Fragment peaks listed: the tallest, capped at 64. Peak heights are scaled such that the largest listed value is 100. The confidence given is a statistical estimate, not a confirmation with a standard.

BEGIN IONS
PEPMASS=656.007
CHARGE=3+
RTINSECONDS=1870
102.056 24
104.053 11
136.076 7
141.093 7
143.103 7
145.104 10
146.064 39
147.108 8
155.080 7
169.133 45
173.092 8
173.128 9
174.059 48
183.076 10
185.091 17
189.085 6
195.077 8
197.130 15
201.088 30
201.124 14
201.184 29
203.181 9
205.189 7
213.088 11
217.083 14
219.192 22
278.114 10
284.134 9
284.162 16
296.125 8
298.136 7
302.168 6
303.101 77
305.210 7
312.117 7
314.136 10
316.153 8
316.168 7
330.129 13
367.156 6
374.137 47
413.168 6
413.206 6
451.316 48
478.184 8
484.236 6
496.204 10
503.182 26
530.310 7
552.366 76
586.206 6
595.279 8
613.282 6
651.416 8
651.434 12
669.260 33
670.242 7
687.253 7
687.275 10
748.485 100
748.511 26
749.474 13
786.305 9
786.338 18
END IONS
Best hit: (+42.01)-MEAETTVVSEVPVTK(+304.21), almost certain
Formula: C78[13C]7H144N19[15N]O30S
Calculated monoisotopic mass: 1965.0283 Da
Intensity explained: 65%
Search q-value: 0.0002
Neutral mass: 1964.999 Da
Residues whose order the peaks leave open: T5-V11
Peaks accounted for: imm(E) = 102.056 | imm(M) = 104.053 | a(1) = 146.064 | internal-VP-CO = 169.133 | internal-EA-CO = 173.092 | internal-TV-CO = 173.128 | b(1) = 174.059 | internal-EA-H2O = 183.076 | internal-SE-CO = 189.085 | internal-VP = 197.130 | internal-EA = 201.088 | internal-TV = 201.124 | internal-SE = 217.083 | b(2) = 303.101 | internal-EAE-H2O = 312.117 | internal-VSE = 316.153 | internal-EAE = 330.129 | b(3) = 374.137 | internal-SEVP = 413.206 | y(1) = 451.316 | b(4) = 503.182 | y(2) = 552.366 | y(3) = 651.434 | b(6)-H2O = 687.275 | y(4) = 748.485 | b(7)-H2O = 786.338

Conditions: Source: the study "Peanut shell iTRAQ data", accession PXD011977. Species of origin: Arachis hypogaea. Sample conditions: run type: fraction series; material: shell; extract: high-pH reversed-phase peptide fraction; itraq channels: mixed treatment conditions. Protein cleavage by trypsin. MS used: TripleTOF 5600.